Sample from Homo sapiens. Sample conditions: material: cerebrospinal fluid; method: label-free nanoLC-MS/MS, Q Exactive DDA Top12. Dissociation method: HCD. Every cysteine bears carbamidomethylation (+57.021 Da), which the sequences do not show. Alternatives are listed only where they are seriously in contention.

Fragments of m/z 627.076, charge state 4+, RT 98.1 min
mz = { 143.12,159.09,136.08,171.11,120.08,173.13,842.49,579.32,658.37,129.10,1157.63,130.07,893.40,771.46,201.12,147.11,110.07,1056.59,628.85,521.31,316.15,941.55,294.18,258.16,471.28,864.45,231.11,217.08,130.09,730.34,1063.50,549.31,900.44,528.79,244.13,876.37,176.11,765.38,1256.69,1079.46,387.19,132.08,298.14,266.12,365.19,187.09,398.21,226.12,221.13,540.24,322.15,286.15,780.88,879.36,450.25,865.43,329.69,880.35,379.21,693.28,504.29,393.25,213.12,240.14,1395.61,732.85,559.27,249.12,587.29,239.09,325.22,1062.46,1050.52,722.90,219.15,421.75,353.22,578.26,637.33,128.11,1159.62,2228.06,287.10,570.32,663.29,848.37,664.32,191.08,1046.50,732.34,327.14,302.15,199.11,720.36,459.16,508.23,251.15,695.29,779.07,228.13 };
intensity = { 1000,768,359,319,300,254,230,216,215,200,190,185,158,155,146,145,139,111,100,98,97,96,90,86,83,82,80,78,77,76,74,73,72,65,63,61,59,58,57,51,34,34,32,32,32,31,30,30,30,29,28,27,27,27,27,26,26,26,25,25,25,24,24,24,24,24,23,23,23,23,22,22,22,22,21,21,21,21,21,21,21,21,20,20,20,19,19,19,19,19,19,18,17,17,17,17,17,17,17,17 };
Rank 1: GLSIDKDGNYWVTDVALHQVFK
Conf.: 99%
Calculated mass: 2504.2700 Da | Intensity explained: 78% | Bonds covered: 15 of 21 | Observed mass: 2504.275 Da | Residues whose order the peaks leave open: G1-L2, S3-D7, G8-N9
Fragment ions: y1 147.11, y2 294.18, y3 393.25, y4 521.31, y5 658.37, y5(2+) 329.69, y6 771.46, y7 842.49, y7(2+) 421.75, y8 941.55, y8(2+) 471.28, y9 1056.59, y9(2+) 528.79, y10 1157.63, y10(2+) 579.32, y11 1256.69, y11(2+) 628.85, y20(3+) 779.07, b2 171.11, b7(2+) 365.19, b9 900.44, b10 1063.50, y1-18 129.10, y1-17 130.09, y4-17 504.29, y10-18(2+) 570.32, b3-18 240.14, b4-18 353.22, b10-17 1046.50, a2 143.12, internal LS-28 173.13, internal LS 201.12, internal TD 217.08, internal QV 228.13, internal DK 244.13, internal LH 251.15, internal WV-28 258.16, internal HQ 266.12, internal WV 286.15, internal DGN 287.10, internal SID-18 298.14, internal SID 316.15, internal LHQ 379.21, internal TDVA 387.19, internal ALHQ 450.25, imm H 110.07, imm F 120.08, imm Y 136.08, imm W 159.09